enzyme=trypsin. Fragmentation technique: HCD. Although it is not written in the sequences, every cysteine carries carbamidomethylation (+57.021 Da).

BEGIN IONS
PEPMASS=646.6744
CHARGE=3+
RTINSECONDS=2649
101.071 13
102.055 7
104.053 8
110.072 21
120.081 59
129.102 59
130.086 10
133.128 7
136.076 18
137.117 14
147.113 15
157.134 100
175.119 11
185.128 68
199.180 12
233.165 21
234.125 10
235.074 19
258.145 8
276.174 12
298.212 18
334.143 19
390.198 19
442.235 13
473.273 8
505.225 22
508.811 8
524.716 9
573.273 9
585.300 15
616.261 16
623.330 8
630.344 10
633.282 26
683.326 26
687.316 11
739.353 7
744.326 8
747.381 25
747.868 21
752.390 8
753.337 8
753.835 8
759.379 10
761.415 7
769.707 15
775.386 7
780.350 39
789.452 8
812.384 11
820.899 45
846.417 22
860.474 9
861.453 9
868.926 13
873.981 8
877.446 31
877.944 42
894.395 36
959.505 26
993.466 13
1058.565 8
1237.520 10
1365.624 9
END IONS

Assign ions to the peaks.
147.11 y1 +K
390.20 y3 +NE
505.23 y4 +D
633.28 y5 +Q
780.35 y6 +F
894.40 y7 +N
993.47 y8 +V
1237.52 y10 +ED
1365.62 y11 +K
683.33 y11 2+
820.90 y13 2+ +FK
877.45 y14 2+ +I
585.30 y14 3+
185.13 b2 +AL
298.21 b3 +I
473.27 b8 2+
129.10 y1-H2O
130.09 y1-NH3
258.15 y2-H2O
616.26 y5-NH3
812.38 y13-NH3 2+
868.93 y14-NH3 2+
157.13 a2
101.07 imm Q
102.06 imm E
120.08 imm F
877.94 y14 2+ M+1

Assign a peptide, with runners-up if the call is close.
ALIFKKEDVNFQDNEK
Certainty: firm